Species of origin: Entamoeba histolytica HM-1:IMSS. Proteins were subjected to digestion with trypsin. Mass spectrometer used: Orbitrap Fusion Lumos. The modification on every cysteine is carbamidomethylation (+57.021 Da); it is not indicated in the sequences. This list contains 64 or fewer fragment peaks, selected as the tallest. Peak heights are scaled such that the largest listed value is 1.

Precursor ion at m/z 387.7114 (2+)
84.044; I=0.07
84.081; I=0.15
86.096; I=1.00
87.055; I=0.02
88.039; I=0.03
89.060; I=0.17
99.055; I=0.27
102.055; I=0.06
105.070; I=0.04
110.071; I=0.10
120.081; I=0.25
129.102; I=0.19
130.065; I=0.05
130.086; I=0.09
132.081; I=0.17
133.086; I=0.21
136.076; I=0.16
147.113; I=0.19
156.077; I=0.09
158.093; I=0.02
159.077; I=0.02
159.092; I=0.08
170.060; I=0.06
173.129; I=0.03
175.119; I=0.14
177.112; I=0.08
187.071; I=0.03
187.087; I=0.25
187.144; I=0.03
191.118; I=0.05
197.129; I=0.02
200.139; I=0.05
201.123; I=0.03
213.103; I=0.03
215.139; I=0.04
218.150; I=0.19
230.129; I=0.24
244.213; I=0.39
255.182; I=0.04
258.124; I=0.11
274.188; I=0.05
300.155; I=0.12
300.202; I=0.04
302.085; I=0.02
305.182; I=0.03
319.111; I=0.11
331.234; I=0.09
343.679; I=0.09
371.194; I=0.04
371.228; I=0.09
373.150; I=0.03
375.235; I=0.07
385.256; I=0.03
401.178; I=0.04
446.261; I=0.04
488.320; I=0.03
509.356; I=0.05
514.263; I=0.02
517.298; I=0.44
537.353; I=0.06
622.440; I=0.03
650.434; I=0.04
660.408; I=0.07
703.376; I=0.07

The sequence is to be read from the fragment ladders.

Neutral precursor mass: 773.408 Da, from m/z 387.7114 at charge 2+.

Here is the y series, read from the C-terminus and starting from water plus a proton (19.018):
y1 147.113: +128.095 = K
y2 218.150: +71.037 = A
y3 331.234: +113.084 = L/I
y4 446.261: +115.027 = D
y5 517.298: +71.037 = A
y6 703.376: +186.078 = W
What remains between the final y ion and the whole peptide (MH+)? 71.04 = A

This spectrum was matched to AWADIAK, which has a computed mass of 773.407 Da. The ladders do not distinguish L from I.

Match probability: 99%
Ions assigned:
| m/z | ion |
|---|---|
| 84.081 | Imm-K-NH3 |
| 86.096 | Imm-L/I |
| 88.039 | Imm-D |
| 129.102 | y1-H2O |
| 130.086 | y1-NH3 |
| 147.113 | y1 |
| 159.092 | Imm-W |
| 200.139 | y2-H2O |
| 201.123 | y2-NH3 |
| 218.150 | y2 |
| 230.129 | a2 |
| 258.124 | b2 |
| 300.155 | int(ADI) |
| 331.234 | y3 |
| 343.679 | y6-NH3 2+ |
| 371.194 | int(ADIA) |
| 373.150 | int(WAD) |
| 446.261 | y4 |
| 517.298 | y5 |
| 703.376 | y6 |